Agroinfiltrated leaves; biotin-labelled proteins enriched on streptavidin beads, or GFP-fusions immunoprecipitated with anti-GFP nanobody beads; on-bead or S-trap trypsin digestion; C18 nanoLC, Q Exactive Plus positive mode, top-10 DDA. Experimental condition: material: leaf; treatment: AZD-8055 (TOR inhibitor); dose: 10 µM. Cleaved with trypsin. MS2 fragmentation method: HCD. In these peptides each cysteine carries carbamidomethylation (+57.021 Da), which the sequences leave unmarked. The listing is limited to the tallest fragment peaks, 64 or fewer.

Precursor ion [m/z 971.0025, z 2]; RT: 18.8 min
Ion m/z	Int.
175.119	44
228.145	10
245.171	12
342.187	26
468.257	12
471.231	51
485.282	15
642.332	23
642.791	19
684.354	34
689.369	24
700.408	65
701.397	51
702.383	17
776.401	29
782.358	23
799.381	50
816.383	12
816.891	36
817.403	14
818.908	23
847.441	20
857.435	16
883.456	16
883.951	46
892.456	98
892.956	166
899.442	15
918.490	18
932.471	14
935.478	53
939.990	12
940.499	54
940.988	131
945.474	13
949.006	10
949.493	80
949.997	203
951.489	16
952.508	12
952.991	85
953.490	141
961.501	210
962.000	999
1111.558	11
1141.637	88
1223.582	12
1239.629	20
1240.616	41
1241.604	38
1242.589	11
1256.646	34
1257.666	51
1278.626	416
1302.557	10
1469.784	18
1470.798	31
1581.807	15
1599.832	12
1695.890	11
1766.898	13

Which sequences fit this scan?
ARNEGRDLAQEGNEIIR [99%]

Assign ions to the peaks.
175.119 -> y1 | 701.397 -> y6 | 1257.666 -> y11 | 1599.832 -> y14 | 857.435 -> y15^2 | 935.478 -> y16^2 | 228.145 -> b2 | 342.187 -> b3 | 471.231 -> b4 | 684.354 -> b6 | 799.381 -> b7 | 1111.558 -> b10 | 1240.616 -> b11 | 1766.898 -> b16 | 883.951 -> b16^2 | 940.499 -> y8-H2O | 1239.629 -> y11-H2O | 1581.807 -> y14-H2O | 782.358 -> b7-NH3 | 1223.582 -> b11-NH3 | 962.000 -> parent-H2O^2

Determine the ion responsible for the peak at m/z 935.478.
The ion y16^2 accounts for m/z 935.478: the last 16 residues (RNEGRDLAQEGNEIIR), charge 2+.

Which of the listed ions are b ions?
b2, b3, b4, b6, b7, b10, b11 and b16.

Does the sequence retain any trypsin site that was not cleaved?
The number of missed sites is 2: after R2 and R6.

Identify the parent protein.
Ribulose bisphosphate carboxylase large chain (rbcL, Q3C1J4, Nicotiana sylvestris), residues 430 to 446; number of other genes with the same peptide: 1.